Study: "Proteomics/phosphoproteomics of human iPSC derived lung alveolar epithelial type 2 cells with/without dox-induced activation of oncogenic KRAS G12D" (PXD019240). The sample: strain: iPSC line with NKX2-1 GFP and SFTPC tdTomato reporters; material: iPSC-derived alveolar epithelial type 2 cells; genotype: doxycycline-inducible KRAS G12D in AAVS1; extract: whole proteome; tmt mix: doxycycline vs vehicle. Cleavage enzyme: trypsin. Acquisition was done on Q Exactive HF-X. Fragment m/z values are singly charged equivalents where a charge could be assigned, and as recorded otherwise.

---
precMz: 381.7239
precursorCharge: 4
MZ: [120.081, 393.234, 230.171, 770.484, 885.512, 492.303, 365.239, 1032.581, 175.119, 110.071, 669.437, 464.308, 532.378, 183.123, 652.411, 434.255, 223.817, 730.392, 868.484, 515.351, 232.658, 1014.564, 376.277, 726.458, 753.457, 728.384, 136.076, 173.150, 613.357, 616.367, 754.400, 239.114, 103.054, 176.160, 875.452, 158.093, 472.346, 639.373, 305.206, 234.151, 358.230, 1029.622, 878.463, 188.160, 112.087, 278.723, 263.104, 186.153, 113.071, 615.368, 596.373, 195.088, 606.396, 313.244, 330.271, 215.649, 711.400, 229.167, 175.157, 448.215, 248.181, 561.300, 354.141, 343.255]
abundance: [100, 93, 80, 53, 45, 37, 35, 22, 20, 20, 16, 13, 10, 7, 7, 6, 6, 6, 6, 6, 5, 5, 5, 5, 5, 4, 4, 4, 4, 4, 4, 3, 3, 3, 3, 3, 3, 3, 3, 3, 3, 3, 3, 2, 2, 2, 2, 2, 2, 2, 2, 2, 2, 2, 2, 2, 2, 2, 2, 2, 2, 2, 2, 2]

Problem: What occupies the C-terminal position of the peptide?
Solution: R, arginine.

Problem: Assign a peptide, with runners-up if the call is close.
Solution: [+229.1629]-YVFDTHK[+229.1629]R
Reliability: 99%
Close rivals: none

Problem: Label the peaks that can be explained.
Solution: {"120.081": "imm. F", "393.234": "b1", "230.171": "intact tag", "770.484": "y4", "885.512": "y5", "492.303": "b2", "365.239": "a1", "1032.581": "y6", "175.119": "y1", "110.071": "imm. H", "669.437": "y3", "464.308": "a2", "532.378": "y2", "652.411": "y3-NH3", "434.255": "y5-H2O(2+)", "223.817": "y3(3+)", "868.484": "y5-NH3", "515.351": "y2-NH3", "1014.564": "y6-H2O", "753.457": "y4-NH3", "136.076": "imm. Y", "754.400": "b4", "239.114": "int(TH)", "158.093": "y1-NH3", "639.373": "b3", "112.087": "imm. R-NH3", "263.104": "int(FD)", "596.373": "int(THK[+229.1629])", "711.400": "int(DTHK[+229.1629])", "354.141": "int(DTH)"}

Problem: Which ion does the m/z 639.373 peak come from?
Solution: That peak, m/z 639.373, is b3: the first 3 residues (YVF), charge 1+.

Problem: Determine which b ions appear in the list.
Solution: b1, b2, b3 and b4.

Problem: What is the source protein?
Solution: Selenocysteine-specific elongation factor (EEFSEC, P57772), residues 584 to 591.

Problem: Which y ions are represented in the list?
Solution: y1, y2, y3, y4, y5 and y6.